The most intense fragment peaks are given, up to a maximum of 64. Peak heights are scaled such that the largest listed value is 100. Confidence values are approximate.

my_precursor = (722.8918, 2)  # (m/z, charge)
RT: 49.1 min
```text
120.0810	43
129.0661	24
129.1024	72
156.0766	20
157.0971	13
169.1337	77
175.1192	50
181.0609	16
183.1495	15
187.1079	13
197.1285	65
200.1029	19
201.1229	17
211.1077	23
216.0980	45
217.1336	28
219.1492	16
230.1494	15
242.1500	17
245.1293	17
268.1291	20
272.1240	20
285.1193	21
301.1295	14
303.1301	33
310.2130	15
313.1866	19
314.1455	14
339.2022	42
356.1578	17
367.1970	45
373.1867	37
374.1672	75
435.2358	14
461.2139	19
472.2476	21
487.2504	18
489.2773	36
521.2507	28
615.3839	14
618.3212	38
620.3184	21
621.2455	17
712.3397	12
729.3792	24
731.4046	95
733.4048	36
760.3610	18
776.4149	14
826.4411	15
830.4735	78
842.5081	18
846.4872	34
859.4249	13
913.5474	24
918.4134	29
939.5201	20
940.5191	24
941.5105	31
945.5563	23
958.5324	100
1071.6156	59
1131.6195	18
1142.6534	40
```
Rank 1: SSQALQVLENSLR
ID confidence: 99%
Calculated mass: 1443.7682 Da
Precursor error: +0.6 ppm
Cleavages seen: 8 of 12
Source protein: Glycine N-acyltransferase-like protein Keg1 (Keg1, Q9DCY0)
Peptide ends: one end was not made by the enzyme
Peak assignments:
- 175.1192: y1 +R
- 489.2773: y4 +NSL
- 618.3212: y5 +E
- 731.4046: y6 +L
- 830.4735: y7 +V
- 958.5324: y8 +Q
- 1071.6156: y9 +L
- 1142.6534: y10 +A
- 303.1301: b3 +SSQ
- 374.1672: b4 +A
- 487.2504: b5 +L
- 472.2476: y4-NH3
- 940.5191: y8-H2O
- 941.5105: y8-NH3
- 285.1193: b3-H2O
- 356.1578: b4-H2O
- 313.1866: internal QAL

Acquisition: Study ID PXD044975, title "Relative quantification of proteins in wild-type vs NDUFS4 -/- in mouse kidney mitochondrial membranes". This sample is of Mus musculus origin. Sample details: material: kidney mitochondrial membranes; genotype: wild type; health: healthy; time: age 4-5 weeks. The peptides result from digestion with trypsin. The measurements used Q Exactive HF as the mass spectrometer and HCD for fragmentation.